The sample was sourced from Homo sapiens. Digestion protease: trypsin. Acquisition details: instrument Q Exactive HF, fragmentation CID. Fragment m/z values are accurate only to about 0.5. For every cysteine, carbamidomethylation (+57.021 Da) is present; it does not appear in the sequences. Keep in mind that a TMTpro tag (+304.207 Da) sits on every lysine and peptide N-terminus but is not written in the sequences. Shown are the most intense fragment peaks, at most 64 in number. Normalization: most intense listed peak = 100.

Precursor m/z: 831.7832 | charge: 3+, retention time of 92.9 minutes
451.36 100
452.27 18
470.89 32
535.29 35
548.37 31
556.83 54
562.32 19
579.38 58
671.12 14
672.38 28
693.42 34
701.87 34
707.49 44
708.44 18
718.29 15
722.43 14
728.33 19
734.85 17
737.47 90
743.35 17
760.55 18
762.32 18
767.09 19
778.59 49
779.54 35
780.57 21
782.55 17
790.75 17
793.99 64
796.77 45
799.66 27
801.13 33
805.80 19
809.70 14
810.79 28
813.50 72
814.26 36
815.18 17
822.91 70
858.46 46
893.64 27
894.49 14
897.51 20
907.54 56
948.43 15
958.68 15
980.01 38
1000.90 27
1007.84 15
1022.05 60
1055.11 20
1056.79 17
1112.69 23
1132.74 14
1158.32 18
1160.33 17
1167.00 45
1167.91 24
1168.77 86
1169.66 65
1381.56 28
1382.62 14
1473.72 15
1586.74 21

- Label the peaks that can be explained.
  - 451.36: y1+
- 470.89: y3++
- 1112.69: y5+
- 556.83: y5++
- 671.12: y7++
- 801.13: y9++
- 980.01: y13++
- 535.29: b2+
- 893.64: b6+
- 1381.56: b10+
- 1022.05: b14++
- 762.32: b5-H2O+
- 452.27: y1+ 13C
- 894.49: b6+ 13C
- 1382.62: b10+ 13C

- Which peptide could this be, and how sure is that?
  * DDGSTLMEIDGDKGK - 99%

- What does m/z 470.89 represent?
  Peak at m/z 470.89, assigned y3++: the last 3 residues (KGK), charge 2+.

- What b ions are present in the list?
  b2, b6, b10 and b14.

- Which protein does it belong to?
  Actin-like protein 6A (ACTL6A, O96019), residues 48 to 62.

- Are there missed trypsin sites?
  1, after K13.